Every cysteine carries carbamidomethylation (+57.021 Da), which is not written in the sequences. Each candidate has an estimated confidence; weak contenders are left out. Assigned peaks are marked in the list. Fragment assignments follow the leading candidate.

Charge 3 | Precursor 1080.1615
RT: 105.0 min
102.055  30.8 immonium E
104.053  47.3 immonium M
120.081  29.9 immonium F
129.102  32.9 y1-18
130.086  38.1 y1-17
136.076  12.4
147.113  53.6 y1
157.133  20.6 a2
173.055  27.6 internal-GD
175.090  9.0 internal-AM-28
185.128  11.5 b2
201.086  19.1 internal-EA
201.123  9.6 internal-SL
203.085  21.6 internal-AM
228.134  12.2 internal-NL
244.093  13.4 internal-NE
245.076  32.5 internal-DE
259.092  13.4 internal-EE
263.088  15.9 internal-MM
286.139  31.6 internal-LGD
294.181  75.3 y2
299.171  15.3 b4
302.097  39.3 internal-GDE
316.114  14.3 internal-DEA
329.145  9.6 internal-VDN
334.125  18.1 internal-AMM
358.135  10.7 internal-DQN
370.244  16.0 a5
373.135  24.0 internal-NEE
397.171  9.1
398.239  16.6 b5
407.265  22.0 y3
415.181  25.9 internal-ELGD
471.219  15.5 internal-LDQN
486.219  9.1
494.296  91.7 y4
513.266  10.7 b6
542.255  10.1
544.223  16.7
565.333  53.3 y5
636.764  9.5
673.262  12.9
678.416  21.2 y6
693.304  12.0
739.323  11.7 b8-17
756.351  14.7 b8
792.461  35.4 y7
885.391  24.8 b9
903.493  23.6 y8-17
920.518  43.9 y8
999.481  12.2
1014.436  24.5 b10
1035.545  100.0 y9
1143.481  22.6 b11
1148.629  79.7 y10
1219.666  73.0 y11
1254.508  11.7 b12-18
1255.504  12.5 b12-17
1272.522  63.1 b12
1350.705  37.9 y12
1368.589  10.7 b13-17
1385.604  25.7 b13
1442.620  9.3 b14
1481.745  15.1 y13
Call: ALGGVDNEEEEELGDEAMMALDQNLASLFK
Posterior probability: 0.99
Theoretical neutral mass: 3237.4693 Da
Error: -2.1 ppm
Cleavages seen: 24 of 29
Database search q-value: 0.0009
From protein: Myb-binding protein 1A (Mybbp1a, Q7TPV4)
Protein positions: 768-797
Measured neutral mass: 3237.463 Da
Cleavage: one end was not made by the enzyme

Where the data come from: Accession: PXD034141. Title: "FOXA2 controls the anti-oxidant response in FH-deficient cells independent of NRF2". Organism(s): Mus musculus. Sample details: strain: Fh1-/- clone 1 cell line; material: cells; genotype: Fh1 knockout; time: 48 hours culture; extract: RIME immunoprecipitation, on-bead tryptic digest. Protease: trypsin. Run on Q Exactive HF, fragmented with HCD.